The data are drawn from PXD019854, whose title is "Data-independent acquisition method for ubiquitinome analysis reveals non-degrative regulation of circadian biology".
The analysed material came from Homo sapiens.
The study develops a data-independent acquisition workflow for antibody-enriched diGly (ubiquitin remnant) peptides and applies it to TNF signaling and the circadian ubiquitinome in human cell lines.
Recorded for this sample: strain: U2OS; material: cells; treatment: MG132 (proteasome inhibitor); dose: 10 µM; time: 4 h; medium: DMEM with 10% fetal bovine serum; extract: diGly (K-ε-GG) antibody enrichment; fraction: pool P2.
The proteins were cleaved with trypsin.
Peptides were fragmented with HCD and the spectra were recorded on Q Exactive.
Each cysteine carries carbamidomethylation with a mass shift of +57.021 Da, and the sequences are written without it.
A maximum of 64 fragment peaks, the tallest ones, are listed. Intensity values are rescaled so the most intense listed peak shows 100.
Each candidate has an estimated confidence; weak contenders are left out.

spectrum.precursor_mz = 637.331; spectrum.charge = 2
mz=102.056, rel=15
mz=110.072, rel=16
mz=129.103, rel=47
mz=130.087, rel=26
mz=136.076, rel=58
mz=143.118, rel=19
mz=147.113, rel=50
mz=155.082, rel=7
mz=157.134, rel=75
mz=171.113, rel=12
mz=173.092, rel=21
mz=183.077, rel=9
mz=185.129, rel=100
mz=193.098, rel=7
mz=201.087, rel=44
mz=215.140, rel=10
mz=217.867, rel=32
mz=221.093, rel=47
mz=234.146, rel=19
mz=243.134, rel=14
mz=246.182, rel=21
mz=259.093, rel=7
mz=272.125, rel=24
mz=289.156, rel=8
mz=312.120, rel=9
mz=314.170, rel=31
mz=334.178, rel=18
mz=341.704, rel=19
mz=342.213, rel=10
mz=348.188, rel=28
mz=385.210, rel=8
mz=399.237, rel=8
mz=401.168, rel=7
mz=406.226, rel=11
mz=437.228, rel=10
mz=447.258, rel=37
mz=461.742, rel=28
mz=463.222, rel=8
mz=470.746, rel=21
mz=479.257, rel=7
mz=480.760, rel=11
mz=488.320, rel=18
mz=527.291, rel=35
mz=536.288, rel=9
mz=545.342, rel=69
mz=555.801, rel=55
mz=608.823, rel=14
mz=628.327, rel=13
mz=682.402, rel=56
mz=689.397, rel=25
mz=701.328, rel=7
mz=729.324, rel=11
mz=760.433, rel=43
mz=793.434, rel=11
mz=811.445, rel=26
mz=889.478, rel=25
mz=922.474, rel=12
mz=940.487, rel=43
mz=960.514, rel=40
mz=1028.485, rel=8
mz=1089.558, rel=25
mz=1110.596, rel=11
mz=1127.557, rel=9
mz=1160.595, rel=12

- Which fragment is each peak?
  y1 +K at 147.113, y2 +V at 246.182, y3 +K[+114.0429] at 488.320, y4 +G at 545.342, y5 +H at 682.402, y5^2 at 341.704, y6 +E at 811.445, y6^2 at 406.226, y7 +E at 940.487, y7^2 at 470.746, y8^2 +I at 527.291, y9 +G at 1110.596, y9^2 at 555.801, b2 +YG at 221.093, b3 +I at 334.178, b4 +E at 463.222, b6 +EH at 729.324, b8 +GK[+114.0429] at 1028.485, b9 +V at 1127.557, y1-H2O at 129.103, y1-NH3 at 130.087, y6-H2O at 793.434, y7-H2O at 922.474, y7-H2O^2 at 461.742, a2 at 193.098, a6 at 701.328, prec-H2O^2 at 628.327, int(GI-CO) at 143.118, int(GI) at 171.113, int(IE-CO) at 215.140, int(IE) at 243.134, int(EE) at 259.093, int(K[+114.0429]V) at 342.213, int(GK[+114.0429]V) at 399.237, int(HGK[+114.0429]) at 437.228, imm E at 102.056, imm H at 110.072, imm Y at 136.076

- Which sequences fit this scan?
  YGIEEHGK[+114.0429]VK
ID confidence: 0.99
Alternative assignments: none

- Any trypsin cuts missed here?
  None were missed.

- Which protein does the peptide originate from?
  Gap junction alpha-1 protein (GJA1, P17302), residues 137 to 146.

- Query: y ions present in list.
  y1, y2, y3, y4, y5, y6, y7, y8 and y9.